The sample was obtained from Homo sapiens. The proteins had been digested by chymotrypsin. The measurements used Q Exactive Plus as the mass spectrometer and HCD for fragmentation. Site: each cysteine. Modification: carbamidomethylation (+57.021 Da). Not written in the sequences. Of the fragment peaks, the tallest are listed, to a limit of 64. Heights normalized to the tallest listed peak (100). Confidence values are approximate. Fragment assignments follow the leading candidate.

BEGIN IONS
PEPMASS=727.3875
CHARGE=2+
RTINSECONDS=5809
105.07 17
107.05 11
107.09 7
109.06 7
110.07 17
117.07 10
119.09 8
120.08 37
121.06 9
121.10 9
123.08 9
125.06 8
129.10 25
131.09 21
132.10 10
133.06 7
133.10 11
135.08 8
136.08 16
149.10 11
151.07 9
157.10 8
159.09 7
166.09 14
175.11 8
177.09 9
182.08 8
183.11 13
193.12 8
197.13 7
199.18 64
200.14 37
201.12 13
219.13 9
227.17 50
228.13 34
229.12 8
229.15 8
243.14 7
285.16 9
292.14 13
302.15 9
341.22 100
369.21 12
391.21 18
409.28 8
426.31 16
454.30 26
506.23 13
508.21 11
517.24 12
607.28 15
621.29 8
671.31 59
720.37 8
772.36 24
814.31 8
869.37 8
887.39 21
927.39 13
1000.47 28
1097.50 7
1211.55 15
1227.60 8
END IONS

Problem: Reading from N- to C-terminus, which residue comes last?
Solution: Phenylalanine (F)

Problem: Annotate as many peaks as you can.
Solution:
imm(H) 110.07
imm(F) 120.08
y1 166.09
a2 199.18
internal LN-28 200.14
internal ID-28 201.12
b2 227.17
internal LN 228.13
internal ID 229.12
internal PGH 292.14
b3 341.22
internal PGHV 391.21
a4 426.31
b4 454.30
internal PGHVD 506.23
y4 517.24
y6 671.31
y7 772.36
y8-18 869.37
y8 887.39
y9 1000.47
y11 1227.60

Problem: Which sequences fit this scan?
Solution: {"LLNLIDTPGHVDF": "99%"}

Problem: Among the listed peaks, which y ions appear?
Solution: y1, y4, y6, y7, y8, y9 and y11.

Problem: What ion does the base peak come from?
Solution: The signal at m/z 341.22 corresponds to b3, namely the first 3 residues (LLN), charge 1+.

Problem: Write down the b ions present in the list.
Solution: b2, b3 and b4.